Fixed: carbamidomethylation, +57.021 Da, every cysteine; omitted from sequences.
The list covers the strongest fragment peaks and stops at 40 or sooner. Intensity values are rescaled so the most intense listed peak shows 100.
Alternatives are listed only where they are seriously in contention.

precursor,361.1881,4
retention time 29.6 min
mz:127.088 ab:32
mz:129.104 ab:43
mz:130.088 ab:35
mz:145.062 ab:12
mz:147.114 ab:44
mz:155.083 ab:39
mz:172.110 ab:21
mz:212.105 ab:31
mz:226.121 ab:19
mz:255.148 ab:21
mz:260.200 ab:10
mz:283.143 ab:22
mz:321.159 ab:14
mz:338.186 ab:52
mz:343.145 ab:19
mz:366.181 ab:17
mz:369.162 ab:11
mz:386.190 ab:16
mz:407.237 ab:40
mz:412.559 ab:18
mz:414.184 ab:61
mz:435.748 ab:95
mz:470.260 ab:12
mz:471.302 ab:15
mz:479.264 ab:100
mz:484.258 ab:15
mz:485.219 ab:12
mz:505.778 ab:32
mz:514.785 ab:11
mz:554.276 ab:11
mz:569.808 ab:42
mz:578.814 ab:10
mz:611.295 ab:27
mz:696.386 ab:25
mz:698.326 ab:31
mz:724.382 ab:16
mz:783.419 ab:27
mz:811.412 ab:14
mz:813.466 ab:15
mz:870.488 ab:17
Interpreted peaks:
y1: 147.11
y2: 260.20
y4: 471.30
y7: 813.47
y7 2+: 407.24
y8: 870.49
y8 2+: 435.75
y9 2+: 479.26
y10 2+: 514.79
y12 2+: 578.81
b4: 343.15
b5: 414.18
b6: 485.22
y1-H2O: 129.10
y1-NH3: 130.09
y9-H2O 2+: 470.26
y10-H2O 2+: 505.78
y12-H2O 2+: 569.81
a5: 386.19
GP-CO internal: 127.09
SG internal: 145.06
GP internal: 155.08
PN internal: 212.11
PGA internal: 226.12
GPGA internal: 283.14
Possible sequences:
  MGPGAASGGERPNLK	high, 99%
Precursor mass error: +6.2 ppm
Intensity explained: 71%
Backbone bonds with an ion: 9 of 14
Neutral mass: 1440.723 Da
Residues the ladder does not order: M1-P3, G9-R11, P12-N13

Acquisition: This sample is of Homo sapiens origin. The proteins were cleaved with trypsin. Fragmented by HCD.